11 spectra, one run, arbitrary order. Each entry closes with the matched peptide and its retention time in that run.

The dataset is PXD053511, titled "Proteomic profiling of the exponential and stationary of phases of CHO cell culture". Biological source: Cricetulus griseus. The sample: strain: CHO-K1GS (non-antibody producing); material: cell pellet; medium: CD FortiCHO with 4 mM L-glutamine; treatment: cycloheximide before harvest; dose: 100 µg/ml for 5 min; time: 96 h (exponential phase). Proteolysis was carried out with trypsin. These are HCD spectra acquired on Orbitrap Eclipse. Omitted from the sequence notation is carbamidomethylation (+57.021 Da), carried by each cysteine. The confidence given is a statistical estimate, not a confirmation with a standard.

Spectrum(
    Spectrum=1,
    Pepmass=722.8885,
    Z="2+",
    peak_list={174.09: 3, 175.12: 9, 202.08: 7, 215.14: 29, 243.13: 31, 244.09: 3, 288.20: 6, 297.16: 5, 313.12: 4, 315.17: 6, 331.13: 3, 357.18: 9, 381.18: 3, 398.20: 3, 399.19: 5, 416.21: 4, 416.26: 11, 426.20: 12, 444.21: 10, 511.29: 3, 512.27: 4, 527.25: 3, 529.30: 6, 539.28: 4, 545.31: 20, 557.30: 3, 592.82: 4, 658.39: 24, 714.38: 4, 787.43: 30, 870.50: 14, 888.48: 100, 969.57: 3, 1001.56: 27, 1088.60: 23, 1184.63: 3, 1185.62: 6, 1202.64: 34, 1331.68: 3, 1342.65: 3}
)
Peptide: LENSLTELEQLR - 0.99
Ion assignments: 888.48 = y(7); 1202.64 = y(10); 243.13 = b(2); 787.43 = y(6); 215.14 = a(2); 1001.56 = y(8); 658.39 = y(5); 1088.60 = y(9); 545.31 = y(4); 426.20 = b(4)-H2O; 416.26 = y(3); 444.21 = b(4); 357.18 = b(3); 175.12 = y(1); 202.08 = int(NS); 315.17 = int(NSL); 529.30 = a(5); 288.20 = y(2); 1185.62 = y(10)-NH3; 297.16 = int(NSL-H2O); 416.21 = a(4); 313.12 = int(ENS-H2O); 539.28 = b(5)-H2O; 592.82 = y(10)-H2O^2+; 714.38 = parent-NH3^2+; 244.09 = int(EN); 1331.68 = y(11); 557.30 = b(5); 174.09 = int(NS-CO); 1184.63 = y(10)-H2O; 331.13 = int(ENS)
Eluted at 73.0 min

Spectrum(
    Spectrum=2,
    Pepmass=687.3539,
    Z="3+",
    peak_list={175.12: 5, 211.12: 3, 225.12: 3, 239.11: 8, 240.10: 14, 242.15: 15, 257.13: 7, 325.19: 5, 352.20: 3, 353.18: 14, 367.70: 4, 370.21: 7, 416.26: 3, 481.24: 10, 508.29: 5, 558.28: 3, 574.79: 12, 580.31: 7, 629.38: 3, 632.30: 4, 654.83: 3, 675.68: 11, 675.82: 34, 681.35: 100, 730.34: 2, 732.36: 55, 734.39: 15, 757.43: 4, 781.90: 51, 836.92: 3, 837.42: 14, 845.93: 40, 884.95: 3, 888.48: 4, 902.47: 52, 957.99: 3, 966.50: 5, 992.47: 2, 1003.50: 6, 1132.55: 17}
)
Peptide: QQLQVISDREEPEVAYR - 0.99
Ion assignments: 681.35 = parent-H2O^3+; 732.36 = y(12)^2+; 902.47 = y(15)^2+; 781.90 = y(13)^2+; 845.93 = y(14)^2+; 675.82 = y(11)^2+; 734.39 = y(6); 242.15 = int(QL); 837.42 = y(14)-NH3^2+; 353.18 = b(3)-NH3; 240.10 = b(2)-NH3; 574.79 = y(9)^2+; 481.24 = b(4)-NH3; 239.11 = b(2)-H2O; 370.21 = b(3); 580.31 = b(5)-NH3; 257.13 = b(2); 508.29 = y(4); 175.12 = y(1); 966.50 = y(16)^2+; 367.70 = y(6)^2+; 632.30 = y(10)^2+; 836.92 = y(14)-H2O^2+; 654.83 = b(11)-H2O^2+; 352.20 = b(3)-H2O; 957.99 = y(16)-NH3^2+; 992.47 = y(8)
Eluted at 51.5 min

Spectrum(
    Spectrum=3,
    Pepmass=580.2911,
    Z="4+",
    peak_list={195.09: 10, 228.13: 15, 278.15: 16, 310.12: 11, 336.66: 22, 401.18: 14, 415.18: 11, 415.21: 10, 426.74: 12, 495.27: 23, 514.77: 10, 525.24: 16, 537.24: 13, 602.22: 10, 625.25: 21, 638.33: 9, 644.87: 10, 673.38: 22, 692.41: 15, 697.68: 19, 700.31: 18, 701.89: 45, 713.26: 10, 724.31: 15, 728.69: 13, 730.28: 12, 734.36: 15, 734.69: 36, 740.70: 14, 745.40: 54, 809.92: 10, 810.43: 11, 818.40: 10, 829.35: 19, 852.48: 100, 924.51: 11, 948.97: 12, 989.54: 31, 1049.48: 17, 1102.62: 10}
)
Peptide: VQGHDYESGGSVIHPLNLHMK - 0.99
Ion assignments: 852.48 = y(7); 745.40 = y(14)^2+; 701.89 = y(13)^2+; 989.54 = y(8); 495.27 = y(8)^2+; 673.38 = y(12)^2+; 829.35 = b(7); 697.68 = y(19)^3+; 700.31 = b(6); 278.15 = y(2); 228.13 = b(2); 537.24 = b(5); 426.74 = y(7)^2+; 948.97 = y(17)^2+; 810.43 = y(15)^2+ isotope; 415.18 = b(7)^2+; 310.12 = int(GHD); 809.92 = y(15)^2+; 1102.62 = y(9); 644.87 = y(11)^2+; 415.21 = y(3); 195.09 = int(GH)
Likely also present: KAHEILPDLVCCSAK, 3+, precursor 580.97. Ions: 625.25 = y(5); 692.41 = b(6); 724.31 = y(6); 1049.48 = y(9)
Eluted at 45.4 min

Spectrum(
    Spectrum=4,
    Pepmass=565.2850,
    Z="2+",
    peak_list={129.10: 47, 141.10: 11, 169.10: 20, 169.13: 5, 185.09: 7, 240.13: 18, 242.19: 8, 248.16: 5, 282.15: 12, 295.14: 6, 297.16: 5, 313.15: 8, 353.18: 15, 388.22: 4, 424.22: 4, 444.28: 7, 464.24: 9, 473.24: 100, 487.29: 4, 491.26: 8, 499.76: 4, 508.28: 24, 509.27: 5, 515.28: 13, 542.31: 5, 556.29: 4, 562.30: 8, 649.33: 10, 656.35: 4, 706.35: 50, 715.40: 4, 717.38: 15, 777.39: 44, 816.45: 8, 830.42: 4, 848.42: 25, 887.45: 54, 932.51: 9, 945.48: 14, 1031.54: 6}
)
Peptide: (ac)-AAPAAGSATSQR - 0.99
Ion assignments: 473.24 = y(10)^2+; 706.35 = y(7); 777.39 = y(8); 848.42 = y(9); 169.10 = int(AP); 240.13 = int(APA); 353.18 = b(4); 945.48 = y(10); 282.15 = b(3); 141.10 = int(AP-CO); 649.33 = y(6); 464.24 = y(10)-H2O^2+; 491.26 = y(4); 562.30 = y(5); 185.09 = b(2); 297.16 = int(PAAG); 556.29 = parent-H2O^2+; 499.76 = y(11)-H2O^2+; 424.22 = b(5)
Eluted at 26.7 min

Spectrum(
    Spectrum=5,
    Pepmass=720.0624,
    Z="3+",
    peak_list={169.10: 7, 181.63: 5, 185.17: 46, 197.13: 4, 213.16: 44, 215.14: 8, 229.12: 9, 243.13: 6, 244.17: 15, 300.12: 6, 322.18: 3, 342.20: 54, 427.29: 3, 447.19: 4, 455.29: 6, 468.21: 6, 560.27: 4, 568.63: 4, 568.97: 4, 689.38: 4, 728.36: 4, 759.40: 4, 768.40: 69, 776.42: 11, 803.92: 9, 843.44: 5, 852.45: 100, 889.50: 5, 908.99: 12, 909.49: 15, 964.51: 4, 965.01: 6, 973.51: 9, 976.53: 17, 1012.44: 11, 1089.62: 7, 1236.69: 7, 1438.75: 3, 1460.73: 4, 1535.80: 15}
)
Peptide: IVELPAPSDFLSLSSETKPK - 0.99
Ion assignments: 852.45 = y(16)^2+; 768.40 = y(14)^2+; 342.20 = b(3); 185.17 = a(2); 213.16 = b(2); 976.53 = y(9); 909.49 = y(17)^2+ isotope; 244.17 = y(2); 1535.80 = y(14); 908.99 = y(17)^2+; 776.42 = y(7); 803.92 = y(15)^2+; 973.51 = y(18)^2+; 229.12 = int(VE); 215.14 = int(EL-CO); 169.10 = int(PA); 1089.62 = y(10); 1236.69 = y(11); 243.13 = int(EL); 965.01 = y(18)-H2O^2+ isotope; 300.12 = int(PSD); 455.29 = b(4); 468.21 = int(PAPSD); 889.50 = y(8); 843.44 = y(16)-H2O^2+; 560.27 = int(PSDFL); 689.38 = y(6); 447.19 = int(PSDF); 964.51 = y(18)-H2O^2+; 427.29 = a(4); 1438.75 = y(13)
Eluted at 88.5 min

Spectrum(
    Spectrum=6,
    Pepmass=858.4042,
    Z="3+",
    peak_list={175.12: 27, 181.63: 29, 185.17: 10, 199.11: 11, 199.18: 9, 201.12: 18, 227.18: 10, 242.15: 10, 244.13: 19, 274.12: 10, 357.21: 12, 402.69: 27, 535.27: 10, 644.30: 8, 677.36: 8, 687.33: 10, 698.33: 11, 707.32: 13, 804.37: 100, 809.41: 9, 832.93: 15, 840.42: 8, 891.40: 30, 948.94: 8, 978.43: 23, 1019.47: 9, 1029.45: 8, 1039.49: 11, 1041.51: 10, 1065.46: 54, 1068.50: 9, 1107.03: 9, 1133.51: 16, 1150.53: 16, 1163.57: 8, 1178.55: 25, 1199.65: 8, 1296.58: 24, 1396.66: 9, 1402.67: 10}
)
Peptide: SESGGLGVSMVEYVLSSSPGDSCLR - 0.99
Ion assignments: 804.37 = y(7); 1065.46 = y(10); 891.40 = y(8); 402.69 = y(7)^2+; 175.12 = y(1); 1178.55 = y(11); 1296.58 = b(13); 978.43 = y(9); 244.13 = int(GVS); 201.12 = int(LS); 1133.51 = b(12); 707.32 = y(6); 357.21 = int(LGVS); 687.33 = b(8); 535.27 = y(4); 274.12 = int(CL); 1107.03 = y(21)^2+
Eluted at 109.2 min

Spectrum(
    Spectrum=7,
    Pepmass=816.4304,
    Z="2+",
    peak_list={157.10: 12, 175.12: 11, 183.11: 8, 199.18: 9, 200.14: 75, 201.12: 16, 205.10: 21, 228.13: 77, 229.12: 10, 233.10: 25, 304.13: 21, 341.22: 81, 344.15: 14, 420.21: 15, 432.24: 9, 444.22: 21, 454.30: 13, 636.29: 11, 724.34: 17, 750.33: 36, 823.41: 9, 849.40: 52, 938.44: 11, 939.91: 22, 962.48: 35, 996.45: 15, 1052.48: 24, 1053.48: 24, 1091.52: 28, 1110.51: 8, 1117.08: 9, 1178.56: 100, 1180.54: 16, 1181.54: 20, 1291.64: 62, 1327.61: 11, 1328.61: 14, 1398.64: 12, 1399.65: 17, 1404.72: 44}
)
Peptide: NILLSEIVNTDSGEK - 0.99
Ion assignments: 1178.56 = y(11); 341.22 = b(3); 228.13 = b(2); 200.14 = a(2); 1291.64 = y(12); 849.40 = y(8); 1404.72 = y(13); 750.33 = y(7); 962.48 = y(9); 1091.52 = y(10); 201.12 = int(LS); 420.21 = y(4); 454.30 = b(4); 636.29 = y(6); 183.11 = int(LS-H2O)
Eluted at 78.1 min

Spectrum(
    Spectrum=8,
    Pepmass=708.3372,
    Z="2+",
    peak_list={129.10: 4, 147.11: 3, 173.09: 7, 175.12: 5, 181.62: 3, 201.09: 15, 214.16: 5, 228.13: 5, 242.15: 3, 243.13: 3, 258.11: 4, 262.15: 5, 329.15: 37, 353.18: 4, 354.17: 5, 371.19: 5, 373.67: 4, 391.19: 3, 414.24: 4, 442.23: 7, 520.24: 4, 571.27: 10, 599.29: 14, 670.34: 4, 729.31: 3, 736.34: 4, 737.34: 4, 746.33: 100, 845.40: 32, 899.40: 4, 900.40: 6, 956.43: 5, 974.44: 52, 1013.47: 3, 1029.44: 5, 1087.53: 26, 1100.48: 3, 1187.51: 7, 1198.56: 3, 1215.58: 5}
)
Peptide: AEQIEVPEEESR - 0.99
Ion assignments: 746.33 = y(6); 974.44 = y(8); 329.15 = b(3); 845.40 = y(7); 1087.53 = y(9); 201.09 = b(2); 599.29 = y(10)-H2O^2+; 571.27 = b(5); 442.23 = b(4); 173.09 = a(2); 956.43 = y(8)-H2O; 175.12 = y(1); 371.19 = int(EQI); 1215.58 = y(10); 262.15 = y(2); 214.16 = int(QI-CO); 258.11 = int(EQ); 670.34 = b(6); 520.24 = y(4); 373.67 = y(6)^2+; 353.18 = int(EQI-H2O); 414.24 = a(4); 242.15 = int(QI); 243.13 = int(IE); 729.31 = y(6)-NH3; 1198.56 = y(10)-NH3; 391.19 = y(3)
Eluted at 40.2 min

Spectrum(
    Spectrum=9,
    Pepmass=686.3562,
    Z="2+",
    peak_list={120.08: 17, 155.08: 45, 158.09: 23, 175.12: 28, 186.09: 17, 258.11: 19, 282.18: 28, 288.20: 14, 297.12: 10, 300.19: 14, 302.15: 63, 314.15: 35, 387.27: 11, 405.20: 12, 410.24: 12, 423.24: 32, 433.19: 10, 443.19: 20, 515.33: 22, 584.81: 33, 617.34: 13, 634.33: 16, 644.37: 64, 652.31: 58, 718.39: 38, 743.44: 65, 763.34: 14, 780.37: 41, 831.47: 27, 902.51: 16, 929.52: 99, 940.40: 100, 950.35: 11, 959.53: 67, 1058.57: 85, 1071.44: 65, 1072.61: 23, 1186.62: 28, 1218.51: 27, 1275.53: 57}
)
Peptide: NAQEWVEQVIR - 0.99
Ion assignments: 929.52 = y(7); 1058.57 = y(8); 743.44 = y(6); 644.37 = y(5); 314.15 = b(3); 584.81 = y(9)-H2O^2+; 175.12 = y(1); 1186.62 = y(9); 158.09 = a(2); 515.33 = y(4); 443.19 = b(4); 258.11 = int(QE); 186.09 = b(2); 288.20 = y(2); 387.27 = y(3); 297.12 = b(3)-NH3
Likely also present: LSVLGAITSVQQR, 2+, precursor 686.40. Ions: 300.19 = b(3); 617.34 = y(5); 718.39 = y(6); 831.47 = y(7); 902.51 = y(8); 959.53 = y(9); 1072.61 = y(10)
Eluted at 75.3 min

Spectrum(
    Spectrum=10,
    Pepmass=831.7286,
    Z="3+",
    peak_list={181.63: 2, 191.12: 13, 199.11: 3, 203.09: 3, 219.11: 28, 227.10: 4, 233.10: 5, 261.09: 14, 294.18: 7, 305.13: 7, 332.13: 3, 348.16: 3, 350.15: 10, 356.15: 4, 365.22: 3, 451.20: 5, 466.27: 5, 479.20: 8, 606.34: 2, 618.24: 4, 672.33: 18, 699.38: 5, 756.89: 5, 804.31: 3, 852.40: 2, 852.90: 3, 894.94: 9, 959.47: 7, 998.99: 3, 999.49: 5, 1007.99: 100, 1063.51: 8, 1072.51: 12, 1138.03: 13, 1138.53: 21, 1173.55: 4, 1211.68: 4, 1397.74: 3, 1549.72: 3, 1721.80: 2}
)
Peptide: FAMEPEEFDADTLREFVTAFK - 0.99
Ion assignments: 1007.99 = y(17)^2+; 219.11 = b(2); 1138.53 = y(19)^2+ isotope; 261.09 = int(ME); 1138.03 = y(19)^2+; 191.12 = a(2); 1072.51 = y(18)^2+; 350.15 = b(3); 894.94 = y(15)^2+; 479.20 = b(4); 1063.51 = y(18)-H2O^2+; 959.47 = y(16)^2+; 294.18 = y(2); 466.27 = y(4); 233.10 = int(ME-CO); 756.89 = y(13)^2+; 999.49 = y(17)-NH3^2+; 451.20 = a(4); 699.38 = y(12)^2+; 356.15 = int(EPE); 227.10 = int(EP); 1173.55 = y(20)^2+; 618.24 = int(PEEFD); 1211.68 = y(10); 1397.74 = y(12); 365.22 = y(3); 332.13 = int(AME); 998.99 = y(17)-H2O^2+; 203.09 = int(AM); 199.11 = int(EP-CO); 606.34 = y(10)^2+
Eluted at 113.6 min

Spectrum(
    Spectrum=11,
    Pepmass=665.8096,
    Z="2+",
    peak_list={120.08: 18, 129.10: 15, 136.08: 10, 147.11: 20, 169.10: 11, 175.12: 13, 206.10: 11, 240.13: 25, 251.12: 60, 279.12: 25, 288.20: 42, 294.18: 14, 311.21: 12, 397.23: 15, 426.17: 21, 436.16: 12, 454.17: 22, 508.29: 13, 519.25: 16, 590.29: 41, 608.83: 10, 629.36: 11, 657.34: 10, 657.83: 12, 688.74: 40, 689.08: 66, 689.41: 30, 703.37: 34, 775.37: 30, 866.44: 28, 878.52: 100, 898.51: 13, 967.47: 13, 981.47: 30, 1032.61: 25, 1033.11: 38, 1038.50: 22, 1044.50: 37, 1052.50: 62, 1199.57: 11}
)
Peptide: MFADYLATENR - 0.99
Ion assignments: 1052.50 = y(9); 251.12 = a(2); 590.29 = y(5); 703.37 = y(6); 981.47 = y(8); 866.44 = y(7); 279.12 = b(2); 120.08 = immonium F; 519.25 = y(4); 175.12 = y(1); 1199.57 = y(10); 136.08 = immonium Y
Eluted at 64.0 min